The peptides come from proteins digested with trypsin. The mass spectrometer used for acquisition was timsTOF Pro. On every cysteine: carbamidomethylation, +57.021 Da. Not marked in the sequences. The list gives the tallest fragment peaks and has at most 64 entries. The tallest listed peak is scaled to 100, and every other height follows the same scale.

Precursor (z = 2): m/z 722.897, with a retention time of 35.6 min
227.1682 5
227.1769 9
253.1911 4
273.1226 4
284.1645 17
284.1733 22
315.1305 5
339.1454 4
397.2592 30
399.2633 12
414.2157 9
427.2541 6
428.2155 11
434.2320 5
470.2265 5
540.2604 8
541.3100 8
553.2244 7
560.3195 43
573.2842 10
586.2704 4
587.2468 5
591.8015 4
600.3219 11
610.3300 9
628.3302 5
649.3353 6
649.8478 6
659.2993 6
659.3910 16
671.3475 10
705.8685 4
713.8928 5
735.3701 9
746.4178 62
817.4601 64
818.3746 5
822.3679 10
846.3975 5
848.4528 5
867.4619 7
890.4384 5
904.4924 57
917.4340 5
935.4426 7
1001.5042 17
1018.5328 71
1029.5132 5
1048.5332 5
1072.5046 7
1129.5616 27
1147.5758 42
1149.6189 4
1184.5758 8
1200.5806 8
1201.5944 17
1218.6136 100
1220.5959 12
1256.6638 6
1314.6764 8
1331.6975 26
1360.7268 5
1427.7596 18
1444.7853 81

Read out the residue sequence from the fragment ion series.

A precursor at m/z 722.897 with charge 2+ means a neutral mass of 1443.779 Da.

y series (read from the C-terminus; start 19.018, water plus a proton):
y2 284.1733: +265.1555 = maybe H + K; order not shown
y3 397.2592: +113.0859 = L/I
y4 560.3195: +163.0603 = Y
y5 659.3910: +99.0715 = V
y6 746.4178: +87.0268 = S
y7 817.4601: +71.0423 = A
y8 904.4924: +87.0323 = S
y9 1018.5328: +114.0404 = N
y10 1147.5758: +129.0430 = E
y11 1218.6136: +71.0378 = A
y12 1331.6975: +113.0839 = L/I
What remains between the final y ion and the whole peptide (MH+)? 113.09 = L/I

b ladder, read from the N-terminal end, beginning with a proton (1.007):
b2 227.1769: +226.1696 = perhaps L/I + L/I
b4 427.2541: +200.0772 = maybe A + E; order not shown
b6 628.3302: +201.0761 = maybe N + S; order not shown
b 1048.5332: +420.2030 = residues not identified by this step
Taking water and the last b ion from MH+ leaves 378.24 = residues not identified by this step

Partial sequence: LLAENSASVYL[265.1555]. L stands for leucine or isoleucine, which have the same mass.

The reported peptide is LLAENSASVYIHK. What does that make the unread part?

265.1555 = HK (calculated 265.154)
Whole peptide: calculated 1443.772 Da, measured 1443.779.

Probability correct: 99%
What each peak is: y11 = 1218.6136 | p = 1444.7853 | y9 = 1018.5328 | y7 = 817.4601 | y6 = 746.4178 | y8 = 904.4924 | y4 = 560.3195 | y10 = 1147.5758 | y3 = 397.2592 | y10-H2O = 1129.5616 | y12 = 1331.6975 | y2 = 284.1733 | y11-NH3 = 1201.5944 | y9-NH3 = 1001.5042 | y5 = 659.3910 | a4 = 399.2633 | internal LAEN = 428.2155 | internal YIH = 414.2157 | b2 = 227.1769 | y12-NH3 = 1314.6764 | b9-H2O = 867.4619 | b12++ = 649.8478 | b4 = 427.2541 | internal AEN = 315.1305 | b10 = 1048.5332 | p-H2O++ = 713.8928 | b6 = 628.3302